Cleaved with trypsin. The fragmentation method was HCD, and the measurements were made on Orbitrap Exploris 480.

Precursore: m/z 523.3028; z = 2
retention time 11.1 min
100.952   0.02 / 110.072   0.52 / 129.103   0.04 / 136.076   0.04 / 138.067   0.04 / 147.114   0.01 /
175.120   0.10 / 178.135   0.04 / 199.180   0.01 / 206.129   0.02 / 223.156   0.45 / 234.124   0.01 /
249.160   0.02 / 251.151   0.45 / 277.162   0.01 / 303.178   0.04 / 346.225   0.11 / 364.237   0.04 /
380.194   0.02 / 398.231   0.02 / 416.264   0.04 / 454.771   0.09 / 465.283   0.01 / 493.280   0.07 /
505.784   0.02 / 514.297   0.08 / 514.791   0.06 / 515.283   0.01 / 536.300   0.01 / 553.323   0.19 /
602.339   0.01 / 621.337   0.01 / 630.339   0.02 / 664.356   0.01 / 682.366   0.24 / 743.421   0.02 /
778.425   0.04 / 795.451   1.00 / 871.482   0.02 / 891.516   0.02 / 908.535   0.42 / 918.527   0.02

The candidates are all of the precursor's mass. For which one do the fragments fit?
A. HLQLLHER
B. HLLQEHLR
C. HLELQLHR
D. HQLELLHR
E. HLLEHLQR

E

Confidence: 99%
Ion assignments: 110.07 is immonium H; 175.12 is y(1); 223.16 is a(2); 251.15 is b(2); 277.16 is y(4)++; 303.18 is y(2); 346.23 is b(3)-H2O; 364.24 is b(3); 380.19 is internal-LEH; 398.23 is y(6)++; 416.26 is y(3); 454.77 is y(7)++; 465.28 is a(4); 493.28 is b(4); 514.30 is precursor-H2O++; 514.79 is precursor-NH3++; 536.30 is y(4)-NH3; 553.32 is y(4); 602.34 is a(5); 630.34 is b(5); 664.36 is y(5)-H2O; 682.37 is y(5); 743.42 is b(6); 778.43 is y(6)-NH3; 795.45 is y(6); 871.48 is b(7); 891.52 is y(7)-NH3; 908.54 is y(7)